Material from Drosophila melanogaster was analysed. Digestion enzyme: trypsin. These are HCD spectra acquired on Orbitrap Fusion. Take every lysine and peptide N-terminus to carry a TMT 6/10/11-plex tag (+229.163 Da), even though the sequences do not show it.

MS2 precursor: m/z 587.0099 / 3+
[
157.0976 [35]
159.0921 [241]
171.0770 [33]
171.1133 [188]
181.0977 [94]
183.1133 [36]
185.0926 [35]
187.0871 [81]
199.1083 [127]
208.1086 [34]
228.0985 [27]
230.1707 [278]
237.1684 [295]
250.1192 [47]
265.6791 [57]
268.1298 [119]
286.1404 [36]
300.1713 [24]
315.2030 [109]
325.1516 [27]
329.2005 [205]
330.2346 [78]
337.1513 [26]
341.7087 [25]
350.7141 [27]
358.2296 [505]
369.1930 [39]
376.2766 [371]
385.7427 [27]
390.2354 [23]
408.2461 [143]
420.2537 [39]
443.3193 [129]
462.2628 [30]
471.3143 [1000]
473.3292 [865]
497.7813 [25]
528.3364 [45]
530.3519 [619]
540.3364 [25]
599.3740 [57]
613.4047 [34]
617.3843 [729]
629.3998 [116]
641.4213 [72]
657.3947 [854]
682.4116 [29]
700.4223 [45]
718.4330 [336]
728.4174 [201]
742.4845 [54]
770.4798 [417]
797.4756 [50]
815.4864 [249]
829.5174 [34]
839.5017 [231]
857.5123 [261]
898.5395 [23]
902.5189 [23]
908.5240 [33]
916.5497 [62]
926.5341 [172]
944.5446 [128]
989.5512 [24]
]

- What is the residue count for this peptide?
  Its length is 12 residues.

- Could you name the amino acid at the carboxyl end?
  K, lysine.

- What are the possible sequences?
  QIWLSSPTSGPK (confident)

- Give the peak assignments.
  {"b2+": 471.3143, "y2+": 473.3292, "b3+": 657.3947, "y4+": 617.3843, "y3+": 530.3519, "b1+": 358.2296, "b4+": 770.4798, "y1+": 376.2766, "y5+": 718.4330, "y2++": 237.1684, "tag ion": 230.1707, "b5+": 857.5123, "y6+": 815.4864, "immonium W": 159.0921, "b5-H2O+": 839.5017, "internal PT-CO": 171.1133, "b6-H2O+": 926.5341, "y6++": 408.2461, "a2+": 443.3193, "b6+": 944.5446, "internal PT": 199.1083, "internal SPT-H2O": 268.1298, "a3+": 629.3998, "internal PT-H2O": 181.0977, "a1+": 330.2346, "a6+": 916.5497, "y3++": 265.6791, "y4-H2O+": 599.3740, "a4+": 742.4845, "y6-H2O+": 797.4756, "y5-H2O+": 700.4223, "internal SPT": 286.1404, "internal SP": 185.0926, "internal SP-CO": 157.0976, "a5+": 829.5174, "y5-H2O++": 350.7141, "internal IW": 300.1713, "y8+": 989.5512, "y7+": 902.5189}

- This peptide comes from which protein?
  Frataxin homolog, mitochondrial (fh, Q9W385), residues 131 to 142.

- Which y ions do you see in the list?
  y1, y2, y3, y4, y5, y6, y7 and y8.

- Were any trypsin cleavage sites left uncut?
  No.